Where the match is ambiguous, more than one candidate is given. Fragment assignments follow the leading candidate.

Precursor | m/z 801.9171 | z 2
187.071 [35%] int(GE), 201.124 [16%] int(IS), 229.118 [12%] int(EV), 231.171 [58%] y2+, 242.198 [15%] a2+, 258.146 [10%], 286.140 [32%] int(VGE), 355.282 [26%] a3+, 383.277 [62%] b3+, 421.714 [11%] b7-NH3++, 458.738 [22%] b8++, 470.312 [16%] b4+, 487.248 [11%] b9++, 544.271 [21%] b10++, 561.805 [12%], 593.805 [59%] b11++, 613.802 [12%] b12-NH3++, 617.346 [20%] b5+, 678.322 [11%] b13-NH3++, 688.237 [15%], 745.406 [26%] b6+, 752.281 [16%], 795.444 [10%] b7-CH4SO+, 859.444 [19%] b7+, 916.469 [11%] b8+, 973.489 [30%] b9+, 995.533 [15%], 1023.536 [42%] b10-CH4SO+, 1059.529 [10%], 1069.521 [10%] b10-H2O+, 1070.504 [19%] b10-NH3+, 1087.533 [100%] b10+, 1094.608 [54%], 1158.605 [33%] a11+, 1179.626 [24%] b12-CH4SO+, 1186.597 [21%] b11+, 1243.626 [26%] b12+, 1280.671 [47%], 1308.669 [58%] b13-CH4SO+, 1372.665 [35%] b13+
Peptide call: RIISM(ox)QNGGNVGEVL
Estimated confidence: almost certain
Molecular formula: C66H115N21O23S
Intensity explained: 83%
Backbone bonds with an ion: 11 of 14
Protein: Probable arginine kinase ZC434.8 (ZC434.8, Q27535)
Species: Caenorhabditis elegans
Precursor neutral mass: 1601.820 Da
Residues whose order the peaks leave open: R1-I3, V14-L15

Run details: Organism: Caenorhabditis elegans. Recorded for this sample: strain: syp-4::ha(ie29); gfp::cosa-1(meIs8); genotype: HA-tagged SYP-4, GFP-tagged COSA-1; material: meiotic nuclei from germline; time: young adult (48 hours after L1); medium: peptone-enriched nematode growth medium with E. coli OP50; treatment: bait: anti-HA antibody (SYP-4::HA); extract: anti-HA immunoprecipitation, in-gel digestion. Enzymatic digestion was performed using chymotrypsin.